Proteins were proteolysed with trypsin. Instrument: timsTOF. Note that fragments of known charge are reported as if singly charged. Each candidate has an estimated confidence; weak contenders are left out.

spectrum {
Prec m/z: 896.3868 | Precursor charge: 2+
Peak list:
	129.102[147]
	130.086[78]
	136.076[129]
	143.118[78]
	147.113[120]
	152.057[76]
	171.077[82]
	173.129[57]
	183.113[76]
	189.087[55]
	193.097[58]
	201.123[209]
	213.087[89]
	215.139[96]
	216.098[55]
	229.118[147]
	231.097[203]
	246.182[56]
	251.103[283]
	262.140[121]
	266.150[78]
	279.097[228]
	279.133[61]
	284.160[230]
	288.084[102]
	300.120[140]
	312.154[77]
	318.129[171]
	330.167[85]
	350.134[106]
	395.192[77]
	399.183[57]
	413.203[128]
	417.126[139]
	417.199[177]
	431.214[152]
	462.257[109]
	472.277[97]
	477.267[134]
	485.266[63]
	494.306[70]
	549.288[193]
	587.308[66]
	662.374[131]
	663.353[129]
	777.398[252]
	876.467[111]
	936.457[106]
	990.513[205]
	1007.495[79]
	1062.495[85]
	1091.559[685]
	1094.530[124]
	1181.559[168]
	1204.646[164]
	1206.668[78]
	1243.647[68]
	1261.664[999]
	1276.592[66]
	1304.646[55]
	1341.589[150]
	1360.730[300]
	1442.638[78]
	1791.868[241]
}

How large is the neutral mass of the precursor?
From (m/z − 1.00728) × 2 we get 1790.759 Da.

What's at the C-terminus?
Lysine (K)

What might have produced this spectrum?
DYATC(cam)SSASWWGSSVK [99%]

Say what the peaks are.
129.102 → y1-18
130.086 → y1-17
136.076 → imm Y
147.113 → y1
246.182 → y2
251.103 → a2
279.097 → b2
350.134 → b3
477.267 → y5
663.353 → y6
936.457 → y8
1007.495 → y9
1094.530 → y10
1181.559 → y11
1341.589 → y12
1442.638 → y13

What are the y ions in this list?
y1, y2, y5, y6, y8, y9, y10, y11, y12 and y13.

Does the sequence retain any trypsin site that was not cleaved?
None were missed.